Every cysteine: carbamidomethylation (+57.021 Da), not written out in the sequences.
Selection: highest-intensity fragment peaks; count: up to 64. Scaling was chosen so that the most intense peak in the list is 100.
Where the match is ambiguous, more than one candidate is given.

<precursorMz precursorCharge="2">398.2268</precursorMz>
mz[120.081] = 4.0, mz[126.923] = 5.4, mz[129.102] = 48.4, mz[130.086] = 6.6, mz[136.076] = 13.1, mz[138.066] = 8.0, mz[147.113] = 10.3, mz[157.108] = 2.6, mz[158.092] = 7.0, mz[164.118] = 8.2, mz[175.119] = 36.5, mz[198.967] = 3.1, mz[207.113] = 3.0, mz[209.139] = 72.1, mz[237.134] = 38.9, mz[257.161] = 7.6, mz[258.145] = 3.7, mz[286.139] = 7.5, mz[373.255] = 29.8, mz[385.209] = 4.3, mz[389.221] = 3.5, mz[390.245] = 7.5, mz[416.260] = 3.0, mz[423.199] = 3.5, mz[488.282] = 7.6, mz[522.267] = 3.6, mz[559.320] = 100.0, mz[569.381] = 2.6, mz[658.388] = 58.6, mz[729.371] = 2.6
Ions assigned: y1-H2O = 157.11, y1-NH3 = 158.09, y1 = 175.12, a2 = 209.14, b2 = 237.13, y2-NH3 = 257.16, internal-VAD = 286.14, y3 = 373.26, internal-VADV = 385.21, p-H2O^2 = 389.22, b4 = 423.20, y4 = 488.28, b5 = 522.27, y5 = 559.32, y6 = 658.39
Assignment: HVADVVR (prob. 0.99)
Mods: none; Formula: C34H58N12O10; Precursor error: -1.1 ppm; Matched intensity: 75%; Backbone bonds with an ion: 6 of 6; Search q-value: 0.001; Stretches of unproven order: none

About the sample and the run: The enzyme used for digestion was trypsin. Tandem mass spectra were obtained by HCD.